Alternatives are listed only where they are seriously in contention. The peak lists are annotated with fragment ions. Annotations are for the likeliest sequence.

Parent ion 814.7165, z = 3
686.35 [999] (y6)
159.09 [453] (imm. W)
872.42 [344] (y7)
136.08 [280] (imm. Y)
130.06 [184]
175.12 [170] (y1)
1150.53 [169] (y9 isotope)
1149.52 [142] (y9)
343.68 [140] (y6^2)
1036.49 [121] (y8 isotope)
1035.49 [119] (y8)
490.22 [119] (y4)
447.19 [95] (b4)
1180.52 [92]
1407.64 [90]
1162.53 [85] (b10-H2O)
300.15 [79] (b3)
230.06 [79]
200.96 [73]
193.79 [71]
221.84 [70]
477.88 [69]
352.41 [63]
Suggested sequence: LADM(+15.99)PSIYWSLNYWPVEADR
Probability: 90%
Formula: C113H160N26O33S
Precursor mass error: -3.5 ppm
Intensity explained: 81%
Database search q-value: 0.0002
Organism: Nitrososphaera viennensis
Precursor neutral mass: 2441.128 Da
Residues whose order the peaks leave open: L1-D3, P5-L11, P15-V16, E17-D19

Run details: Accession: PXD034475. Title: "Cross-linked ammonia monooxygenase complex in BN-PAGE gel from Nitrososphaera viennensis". The origin of the sample is Nitrososphaera viennensis EN76. Conditions of this sample: strain: EN76; material: membrane protein complex (ammonia monooxygenase band); treatment: DSSO cross-linking; medium: freshwater medium with ammonium chloride and pyruvate, continuous culture; extract: DDM membrane extract, BN-PAGE band 7. Protein cleavage by trypsin. Instrument: Q Exactive HF, HCD.